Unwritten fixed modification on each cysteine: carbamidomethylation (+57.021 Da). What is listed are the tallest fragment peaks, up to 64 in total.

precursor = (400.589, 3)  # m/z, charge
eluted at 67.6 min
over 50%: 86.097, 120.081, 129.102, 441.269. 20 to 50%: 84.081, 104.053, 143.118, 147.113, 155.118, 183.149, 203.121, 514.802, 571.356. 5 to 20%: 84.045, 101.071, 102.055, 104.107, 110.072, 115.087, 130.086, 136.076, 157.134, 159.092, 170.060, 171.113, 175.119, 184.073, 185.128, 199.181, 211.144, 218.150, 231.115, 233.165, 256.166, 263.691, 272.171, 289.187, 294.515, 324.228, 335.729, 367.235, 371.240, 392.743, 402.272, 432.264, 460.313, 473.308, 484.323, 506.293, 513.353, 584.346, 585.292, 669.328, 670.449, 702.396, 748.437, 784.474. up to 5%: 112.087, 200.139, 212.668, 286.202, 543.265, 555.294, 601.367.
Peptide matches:
- IKPIFQAIAAK, almost certain, 99%
Modified residues: none
Formula: C58H98N14O13
Monoisotopic mass: 1198.7438 Da
Backbone bonds with an ion: 7 of 10
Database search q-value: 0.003
Specificity: one end was not made by the enzyme
Peaks accounted for:
86.097: imm. L/I
120.081: imm. F
129.102: y1-H2O
84.081: imm. K-NH3
147.113: y1
289.187: y3
473.308: y5
130.086: y1-NH3
84.045: imm. Q-NH3
101.071: imm. Q
218.150: y2
584.346: y6-NH3
402.272: y4
748.437: y7
256.166: int(AIA)
601.367: y6
200.139: y2-H2O

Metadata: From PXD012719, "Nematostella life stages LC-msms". organism=Nematostella vectensis. The protease here was trypsin. Fragment spectra were generated by HCD and measured on Q Exactive.